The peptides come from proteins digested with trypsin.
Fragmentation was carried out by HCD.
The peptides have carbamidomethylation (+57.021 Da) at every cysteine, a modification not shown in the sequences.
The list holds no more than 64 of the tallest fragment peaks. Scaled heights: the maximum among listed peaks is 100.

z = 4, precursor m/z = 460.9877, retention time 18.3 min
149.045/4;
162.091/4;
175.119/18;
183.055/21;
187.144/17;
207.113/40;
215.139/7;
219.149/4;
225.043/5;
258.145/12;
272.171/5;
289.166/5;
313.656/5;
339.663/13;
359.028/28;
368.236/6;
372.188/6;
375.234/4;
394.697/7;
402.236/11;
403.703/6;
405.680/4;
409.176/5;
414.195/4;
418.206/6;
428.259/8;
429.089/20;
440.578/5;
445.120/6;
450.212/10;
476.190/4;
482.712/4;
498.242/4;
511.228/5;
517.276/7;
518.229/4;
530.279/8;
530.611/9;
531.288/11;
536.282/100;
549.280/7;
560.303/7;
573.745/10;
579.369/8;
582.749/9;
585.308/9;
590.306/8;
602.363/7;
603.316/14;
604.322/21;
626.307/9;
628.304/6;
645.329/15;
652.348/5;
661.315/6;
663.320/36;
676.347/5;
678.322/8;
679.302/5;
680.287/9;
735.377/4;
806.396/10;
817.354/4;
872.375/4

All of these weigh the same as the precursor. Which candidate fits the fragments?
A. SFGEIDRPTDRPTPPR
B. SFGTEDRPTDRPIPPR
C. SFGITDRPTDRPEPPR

B
b and y ions matched in the spectrum: 5 for A, 9 for B and 5 for C.

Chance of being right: 98%
Interpreted peaks: y1 at 175.119 | y2 at 272.171 | y5 at 579.369 | y6^2 at 368.236 | y10^3 at 402.236 | y11^3 at 440.578 | y13^3 at 517.276 | y14^3 at 536.282 | y15^3 at 585.308 | a2 at 207.113